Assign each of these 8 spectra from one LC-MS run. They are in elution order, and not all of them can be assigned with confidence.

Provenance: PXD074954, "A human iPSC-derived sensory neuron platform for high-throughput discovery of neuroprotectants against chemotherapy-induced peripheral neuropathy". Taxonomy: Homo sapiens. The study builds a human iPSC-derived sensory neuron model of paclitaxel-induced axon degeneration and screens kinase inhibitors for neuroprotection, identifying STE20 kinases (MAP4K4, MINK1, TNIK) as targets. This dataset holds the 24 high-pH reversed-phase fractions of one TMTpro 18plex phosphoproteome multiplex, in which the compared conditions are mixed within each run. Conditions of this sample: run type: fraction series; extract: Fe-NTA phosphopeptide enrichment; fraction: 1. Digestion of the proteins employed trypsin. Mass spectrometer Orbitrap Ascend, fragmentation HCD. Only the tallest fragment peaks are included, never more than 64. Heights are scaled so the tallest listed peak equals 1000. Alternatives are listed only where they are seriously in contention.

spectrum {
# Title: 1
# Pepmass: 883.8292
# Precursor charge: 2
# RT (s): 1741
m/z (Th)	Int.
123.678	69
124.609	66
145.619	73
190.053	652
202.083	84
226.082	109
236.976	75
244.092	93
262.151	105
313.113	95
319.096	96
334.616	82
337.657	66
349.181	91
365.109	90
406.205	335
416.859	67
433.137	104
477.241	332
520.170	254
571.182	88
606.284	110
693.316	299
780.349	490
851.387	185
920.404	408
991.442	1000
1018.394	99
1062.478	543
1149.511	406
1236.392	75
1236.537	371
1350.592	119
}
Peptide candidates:
- [Acetyl]-M[Oxidation]ENSSAAS[Phospho]ASSEAGSSR - secure, 99%
Marked peaks:
190.053 → b1
202.083 → NS internal
226.082 → EN-H2O internal
244.092 → EN internal
262.151 → y2
319.096 → b2
349.181 → y3
406.205 → y4
433.137 → b3
477.241 → y5
520.170 → b4
606.284 → y6
693.316 → y7
780.349 → y8
851.387 → y9
920.404 → y10-H3PO4
991.442 → y11-H3PO4
1062.478 → y12-H3PO4
1149.511 → y13-H3PO4
1236.537 → y14-H3PO4
1350.592 → y15-H3PO4

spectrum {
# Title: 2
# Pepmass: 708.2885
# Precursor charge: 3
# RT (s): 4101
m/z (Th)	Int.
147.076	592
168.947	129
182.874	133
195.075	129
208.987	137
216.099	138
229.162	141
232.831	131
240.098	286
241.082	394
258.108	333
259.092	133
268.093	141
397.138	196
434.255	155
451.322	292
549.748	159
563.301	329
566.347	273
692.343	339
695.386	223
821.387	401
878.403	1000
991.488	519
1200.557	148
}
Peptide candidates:
- [TMTpro]-EEEEGISQESS[Phospho]EEEQ - uncertain, 40%
- [TMTpro]-EEEEGISQES[Phospho]SEEEQ - uncertain, 40%
- [TMTpro]-EEEEGIS[Phospho]QESSEEEQ - outside chance, 20%
Marked peaks for the first candidate:
147.076 → y1
216.099 → SQ internal
258.108 → y2-H2O
259.092 → y2-NH3
434.255 → b1
563.301 → b2
692.343 → b3
821.387 → b4
878.403 → b5
991.488 → b6

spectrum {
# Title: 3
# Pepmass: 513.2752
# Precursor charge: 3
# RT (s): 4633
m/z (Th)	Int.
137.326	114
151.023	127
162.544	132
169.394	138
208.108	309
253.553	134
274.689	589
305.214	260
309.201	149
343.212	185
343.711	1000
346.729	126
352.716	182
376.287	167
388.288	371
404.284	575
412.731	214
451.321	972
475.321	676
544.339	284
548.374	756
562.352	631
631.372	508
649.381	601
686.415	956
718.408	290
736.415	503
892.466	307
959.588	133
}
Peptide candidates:
- [TMTpro]-VASSSSS[Phospho]PK[TMTpro] - secure, 98%
Marked peaks:
274.689 → y2²⁺
305.214 → intact tag
309.201 → y3-H3PO4²⁺
352.716 → y4-H3PO4²⁺
376.287 → a1
404.284 → b1
451.321 → y1
475.321 → b2
544.339 → b3-H2O
548.374 → y2
562.352 → b3
631.372 → b4-H2O
649.381 → b4
718.408 → b5-H2O
736.415 → b5
892.466 → b7-H3PO4

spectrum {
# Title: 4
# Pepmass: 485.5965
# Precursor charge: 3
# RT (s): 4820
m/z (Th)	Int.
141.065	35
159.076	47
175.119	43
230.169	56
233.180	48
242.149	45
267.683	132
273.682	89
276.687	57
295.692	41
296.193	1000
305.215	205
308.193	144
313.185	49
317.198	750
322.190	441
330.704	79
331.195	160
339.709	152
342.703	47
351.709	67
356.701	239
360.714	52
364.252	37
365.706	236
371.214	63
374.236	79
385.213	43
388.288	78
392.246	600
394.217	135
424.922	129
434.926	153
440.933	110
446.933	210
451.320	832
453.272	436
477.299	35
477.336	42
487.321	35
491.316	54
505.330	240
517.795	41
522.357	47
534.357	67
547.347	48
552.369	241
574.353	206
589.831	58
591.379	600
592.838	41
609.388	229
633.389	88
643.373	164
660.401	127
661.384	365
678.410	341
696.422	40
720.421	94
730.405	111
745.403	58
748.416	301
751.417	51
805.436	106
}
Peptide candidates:
- [TMTpro]-SLS[Phospho]SSGTK[TMTpro] - favoured, 80%
- [TMTpro]-SLSS[Phospho]SGTK[TMTpro] - outside chance, 15%
Marked peaks for the first candidate:
141.065 → GT-H2O internal
159.076 → GT internal
267.683 → y2-H2O²⁺
276.687 → y2²⁺
296.193 → y3-H2O²⁺
305.215 → intact tag
339.709 → y4-H2O²⁺
364.252 → a1
392.246 → b1
451.320 → y1
477.336 → a2
487.321 → b2-H2O
505.330 → b2
534.357 → y2-H2O
552.369 → y2
574.353 → b3-H3PO4
591.379 → y3-H2O
609.388 → y3
661.384 → b4-H3PO4
678.410 → y4-H2O
696.422 → y4
748.416 → b5-H3PO4
805.436 → b6-H3PO4

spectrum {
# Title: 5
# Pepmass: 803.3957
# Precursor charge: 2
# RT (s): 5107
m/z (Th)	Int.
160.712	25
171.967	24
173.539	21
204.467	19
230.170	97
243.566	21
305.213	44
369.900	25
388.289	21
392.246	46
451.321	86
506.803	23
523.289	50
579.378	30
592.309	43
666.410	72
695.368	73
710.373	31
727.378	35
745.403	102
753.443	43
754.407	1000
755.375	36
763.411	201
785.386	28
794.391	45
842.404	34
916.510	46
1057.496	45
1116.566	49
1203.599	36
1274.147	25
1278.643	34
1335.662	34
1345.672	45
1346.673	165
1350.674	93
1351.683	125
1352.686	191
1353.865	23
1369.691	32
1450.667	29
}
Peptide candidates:
- [TMTpro]-SMS[Phospho]YSSQK[TMTpro] - secure, 99%
Marked peaks:
305.213 → intact tag
392.246 → b1
451.321 → y1
523.289 → b2
579.378 → y2
592.309 → b3-H3PO4
666.410 → y3
753.443 → y4
754.407 → parent-H3PO4²⁺
755.375 → b4-H3PO4
794.391 → parent-H2O²⁺
842.404 → b5-H3PO4
916.510 → y5
1057.496 → b7-H3PO4
1116.566 → y7-H3PO4

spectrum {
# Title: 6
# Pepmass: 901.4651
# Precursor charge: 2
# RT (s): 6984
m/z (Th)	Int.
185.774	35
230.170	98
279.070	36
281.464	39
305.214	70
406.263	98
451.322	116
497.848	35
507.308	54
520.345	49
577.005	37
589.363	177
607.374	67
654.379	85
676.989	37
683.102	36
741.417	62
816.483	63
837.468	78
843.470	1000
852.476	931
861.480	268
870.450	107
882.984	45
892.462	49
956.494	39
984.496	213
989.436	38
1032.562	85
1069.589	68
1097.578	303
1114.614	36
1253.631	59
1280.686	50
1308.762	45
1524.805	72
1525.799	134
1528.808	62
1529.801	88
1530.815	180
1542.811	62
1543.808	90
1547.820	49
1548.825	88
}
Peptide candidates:
- [TMTpro]-TTFSENLSS[Phospho]K[TMTpro] - probable, 90%
- [TMTpro]-TTFSENLS[Phospho]SK[TMTpro] - outside chance, 5%
Marked peaks for the first candidate:
305.214 → intact tag
406.263 → b1
451.322 → y1
507.308 → b2
520.345 → y2-H3PO4
607.374 → y3-H3PO4
654.379 → b3
741.417 → b4
852.476 → parent-H3PO4²⁺
870.450 → b5
892.462 → parent-H2O²⁺
984.496 → b6
1069.589 → a7
1097.578 → b7
1253.631 → b9-H3PO4

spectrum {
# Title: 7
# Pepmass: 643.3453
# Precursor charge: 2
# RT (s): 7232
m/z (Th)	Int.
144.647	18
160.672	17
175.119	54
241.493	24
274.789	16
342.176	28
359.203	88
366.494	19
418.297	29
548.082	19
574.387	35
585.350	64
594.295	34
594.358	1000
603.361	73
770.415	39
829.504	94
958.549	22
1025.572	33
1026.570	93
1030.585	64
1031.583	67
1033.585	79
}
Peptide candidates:
- [TMTpro]-LGVSVS[Phospho]PSR - favoured, 80%
- [TMTpro]-LGVS[Phospho]VSPSR - outside chance, 15%
Marked peaks for the first candidate:
175.119 → y1
342.176 → y3-NH3
359.203 → y3
418.297 → b1
574.387 → b3
594.358 → parent-H3PO4²⁺
770.415 → y8-H3PO4
829.504 → b6-H3PO4

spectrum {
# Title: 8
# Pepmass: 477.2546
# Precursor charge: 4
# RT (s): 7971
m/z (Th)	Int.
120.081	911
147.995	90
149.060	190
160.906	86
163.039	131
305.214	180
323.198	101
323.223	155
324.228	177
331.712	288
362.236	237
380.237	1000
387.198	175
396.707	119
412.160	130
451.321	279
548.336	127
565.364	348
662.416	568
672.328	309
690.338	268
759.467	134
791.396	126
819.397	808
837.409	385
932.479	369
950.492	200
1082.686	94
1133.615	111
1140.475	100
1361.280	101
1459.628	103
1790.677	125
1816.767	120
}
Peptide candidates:
- [TMTpro]-GSS[Phospho]DGFIVPPNK[TMTpro] - uncertain, 55%
- [TMTpro]-GS[Phospho]SDGFIVPPNK[TMTpro] - uncertain, 40%
Marked peaks for the first candidate:
120.081 → F immonium
305.214 → intact tag
323.198 → y3-NH3²⁺
331.712 → y3²⁺
362.236 → b1
380.237 → y4²⁺
451.321 → y1
548.336 → y2-NH3
565.364 → y2
662.416 → y3
690.338 → b5-H3PO4
759.467 → y4
837.409 → b6-H3PO4
950.492 → b7-H3PO4